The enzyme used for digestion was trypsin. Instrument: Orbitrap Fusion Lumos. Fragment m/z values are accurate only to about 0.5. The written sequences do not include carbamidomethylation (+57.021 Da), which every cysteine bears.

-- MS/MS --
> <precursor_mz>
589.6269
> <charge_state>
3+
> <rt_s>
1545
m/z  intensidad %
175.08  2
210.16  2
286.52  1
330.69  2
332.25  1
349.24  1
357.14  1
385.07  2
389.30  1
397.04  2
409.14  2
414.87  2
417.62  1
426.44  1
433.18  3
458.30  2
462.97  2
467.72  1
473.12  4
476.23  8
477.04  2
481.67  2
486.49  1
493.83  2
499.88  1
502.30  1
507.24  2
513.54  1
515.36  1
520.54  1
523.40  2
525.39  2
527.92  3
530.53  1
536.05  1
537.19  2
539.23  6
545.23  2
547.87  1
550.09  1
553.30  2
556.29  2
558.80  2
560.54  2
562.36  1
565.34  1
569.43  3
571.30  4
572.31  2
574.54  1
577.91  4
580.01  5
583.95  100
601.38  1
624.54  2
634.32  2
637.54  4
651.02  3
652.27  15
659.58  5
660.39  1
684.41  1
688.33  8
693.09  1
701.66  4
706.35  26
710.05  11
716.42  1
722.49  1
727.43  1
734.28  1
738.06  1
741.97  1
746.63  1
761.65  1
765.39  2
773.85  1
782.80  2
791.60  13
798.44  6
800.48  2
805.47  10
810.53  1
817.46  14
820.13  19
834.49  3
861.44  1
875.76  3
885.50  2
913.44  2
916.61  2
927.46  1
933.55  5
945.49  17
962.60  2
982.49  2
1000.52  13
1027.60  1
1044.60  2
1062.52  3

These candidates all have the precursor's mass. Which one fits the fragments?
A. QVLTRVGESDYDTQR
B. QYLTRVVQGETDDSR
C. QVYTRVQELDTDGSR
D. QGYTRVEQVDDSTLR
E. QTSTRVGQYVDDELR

Candidate D: QGYTRVEQVDDSTLR. Matching the b and y ions to the spectrum gives 6 for A, 7 for B, 5 for C, 17 for D and 7 for E.

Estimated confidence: 99%
Interpreted peaks:
y4: 476.23
y6: 706.35
y7: 805.47
y8: 933.55
y9: 1062.52
y11++: 659.58
y12++: 710.05
y13++: 791.60
y14++: 820.13
b7: 834.49
b4-NH3: 433.18
b7-NH3: 817.46
b8-NH3: 945.49
b6-NH3 or y6-H2O: 688.33
p-H2O+++: 583.95
y4 isotope: 477.04